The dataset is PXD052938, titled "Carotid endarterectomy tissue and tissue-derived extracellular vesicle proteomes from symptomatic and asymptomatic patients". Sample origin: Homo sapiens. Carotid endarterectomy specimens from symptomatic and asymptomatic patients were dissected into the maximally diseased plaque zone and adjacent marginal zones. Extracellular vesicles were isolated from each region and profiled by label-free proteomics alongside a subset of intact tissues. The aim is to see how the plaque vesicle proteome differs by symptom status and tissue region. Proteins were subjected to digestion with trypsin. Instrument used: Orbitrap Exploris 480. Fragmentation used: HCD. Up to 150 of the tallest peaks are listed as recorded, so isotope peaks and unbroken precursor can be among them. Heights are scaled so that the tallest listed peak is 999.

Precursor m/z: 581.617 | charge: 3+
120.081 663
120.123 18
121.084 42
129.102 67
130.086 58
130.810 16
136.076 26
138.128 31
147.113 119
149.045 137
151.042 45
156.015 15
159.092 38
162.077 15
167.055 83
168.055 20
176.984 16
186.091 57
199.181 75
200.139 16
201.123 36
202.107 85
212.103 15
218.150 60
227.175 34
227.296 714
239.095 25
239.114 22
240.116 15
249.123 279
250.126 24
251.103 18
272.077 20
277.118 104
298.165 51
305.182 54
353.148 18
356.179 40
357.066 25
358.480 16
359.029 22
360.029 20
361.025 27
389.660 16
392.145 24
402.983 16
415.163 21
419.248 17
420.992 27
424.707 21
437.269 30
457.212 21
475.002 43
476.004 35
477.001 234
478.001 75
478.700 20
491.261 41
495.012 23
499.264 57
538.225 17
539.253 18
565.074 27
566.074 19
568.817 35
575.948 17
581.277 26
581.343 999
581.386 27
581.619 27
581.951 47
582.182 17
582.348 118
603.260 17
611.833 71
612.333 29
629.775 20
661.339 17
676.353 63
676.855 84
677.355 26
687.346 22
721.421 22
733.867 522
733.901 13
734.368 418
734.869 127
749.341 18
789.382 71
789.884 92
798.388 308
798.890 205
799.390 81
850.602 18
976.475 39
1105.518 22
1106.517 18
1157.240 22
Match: FEDESFDRLLWSAK
Confidence in the match: firm
Molecular formula: C80H115N19O25
Calculated monoisotopic mass: 1741.8312 Da
Intensity explained: 51%
Backbone bonds with an ion: 9 of 13
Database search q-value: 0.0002
Protein match: MAM domain-containing protein 2 (MAMDC2, Q7Z304)
Protein positions: 106-119
Measured neutral mass: 1741.829 Da
What each peak is: 120.081 imm F; 121.084 imm F 13C; 129.102 y1-H2O+; 130.086 y1-NH3+; 147.113 y1+; 159.092 imm W; 199.181 int. LL-CO; 200.139 y2-H2O+; 201.123 y2-NH3+; 218.150 y2+; 227.175 int. LL; 249.123 a2+; 250.126 a2+ 13C; 277.118 b2+; 305.182 y3+; 392.145 b3+; 437.269 y7++; 491.261 y4+; 575.948 parent-NH3+++; 581.619 parent+++; 581.951 parent+++ 13C; 611.833 y10++; 612.333 y10++ 13C; 676.353 y11++; 676.855 y11++ 13C; 677.355 y11++ 13C2; 733.867 y12++; 734.368 y12++ 13C; 734.869 y12++ 13C2; 789.382 y13-H2O++; 789.884 y13-H2O++ 13C; 798.388 y13++; 798.890 y13++ 13C; 799.390 y13++ 13C2